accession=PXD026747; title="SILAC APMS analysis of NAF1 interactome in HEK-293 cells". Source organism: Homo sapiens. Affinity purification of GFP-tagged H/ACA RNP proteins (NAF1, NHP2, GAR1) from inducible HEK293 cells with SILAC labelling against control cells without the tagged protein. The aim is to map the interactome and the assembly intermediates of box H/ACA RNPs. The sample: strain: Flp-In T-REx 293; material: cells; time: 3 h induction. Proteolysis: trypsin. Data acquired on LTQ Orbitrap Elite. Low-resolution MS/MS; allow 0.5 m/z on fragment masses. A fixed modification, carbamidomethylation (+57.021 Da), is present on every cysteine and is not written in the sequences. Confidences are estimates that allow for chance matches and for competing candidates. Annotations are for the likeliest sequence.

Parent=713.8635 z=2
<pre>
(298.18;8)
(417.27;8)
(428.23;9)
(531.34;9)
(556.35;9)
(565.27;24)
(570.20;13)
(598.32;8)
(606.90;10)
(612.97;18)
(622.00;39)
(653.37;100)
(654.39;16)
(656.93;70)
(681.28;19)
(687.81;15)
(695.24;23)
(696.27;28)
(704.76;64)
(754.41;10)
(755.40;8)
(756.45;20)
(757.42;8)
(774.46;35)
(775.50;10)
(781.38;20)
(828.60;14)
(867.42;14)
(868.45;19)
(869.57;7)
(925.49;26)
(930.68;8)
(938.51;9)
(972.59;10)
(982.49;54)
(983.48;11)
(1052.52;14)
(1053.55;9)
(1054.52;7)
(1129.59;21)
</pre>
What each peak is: y3 +SCR(+6.02) 428.23 | y4 +Q 556.35 | y5 +P 653.37 | y6 +Q 781.38 | y7 +S 868.45 | y8 +G 925.49 | y9 +G 982.49 | y10 +F 1129.59 | y10++ 565.27 | y11++ +L 622.00 | b3 +IAL 298.18 | b8 774.46 | y11-H2O++ 612.97 | b8-H2O 756.45 | a4 417.27 | a6 531.34 | prec-H2O++ 704.76 | y5 13C 654.39 | b8 13C 775.50 | y7 13C 869.57 | y9 13C 983.48
Best candidate: IALFGGSQPQSCR(+6.02)
Conf.: confident
Other contenders: -
Mods: a heavy SILAC label on R13; Chemical formula: C54[13C]6H97N19O19S; Cleavages seen: 9 of 12; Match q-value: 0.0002; Precursor neutral mass: 1425.712 Da; Order not shown by the fragments: I1-A2, S11-R13